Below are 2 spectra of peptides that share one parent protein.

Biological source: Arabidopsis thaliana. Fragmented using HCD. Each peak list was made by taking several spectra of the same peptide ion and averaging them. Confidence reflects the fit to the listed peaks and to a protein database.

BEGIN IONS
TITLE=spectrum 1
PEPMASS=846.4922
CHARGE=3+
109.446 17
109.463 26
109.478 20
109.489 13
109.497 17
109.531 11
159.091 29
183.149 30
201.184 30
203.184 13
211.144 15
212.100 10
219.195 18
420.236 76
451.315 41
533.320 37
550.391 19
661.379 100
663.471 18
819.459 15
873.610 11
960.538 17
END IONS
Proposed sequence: (+304.21)-DIQWLQTITNM(+15.99)PILVK(+304.21), 95%
Fragment ions:
661.38 b3
420.24 b1
451.32 y1
533.32 b2
183.15 int PI-CO
159.09 immonium W
550.39 y2
663.47 y3
960.54 b5
211.14 int PI
873.61 y5

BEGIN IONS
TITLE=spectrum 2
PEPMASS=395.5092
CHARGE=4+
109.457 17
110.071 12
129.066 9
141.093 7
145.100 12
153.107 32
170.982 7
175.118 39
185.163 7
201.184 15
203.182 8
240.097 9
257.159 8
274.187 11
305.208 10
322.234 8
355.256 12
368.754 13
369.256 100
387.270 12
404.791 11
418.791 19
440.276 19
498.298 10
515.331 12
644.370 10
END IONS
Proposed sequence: (+304.21)-K(+304.21)VVEQLVR, 99%
Fragment ions:
369.26 b1(2+)
175.12 y1
418.79 b2(2+)
387.27 y3
515.33 y4
274.19 y2
644.37 y5
498.30 y4-NH3
305.21 tag ion
257.16 y2-NH3

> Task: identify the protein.
Glycolate oxidase 2 (GLO2, Q9LRS0).

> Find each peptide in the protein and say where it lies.
KVVEQLVR (135-142), DIQWLQTITNMPILVK (215-230).

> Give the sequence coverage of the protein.
Out of 367 residues, 24; that is 7%.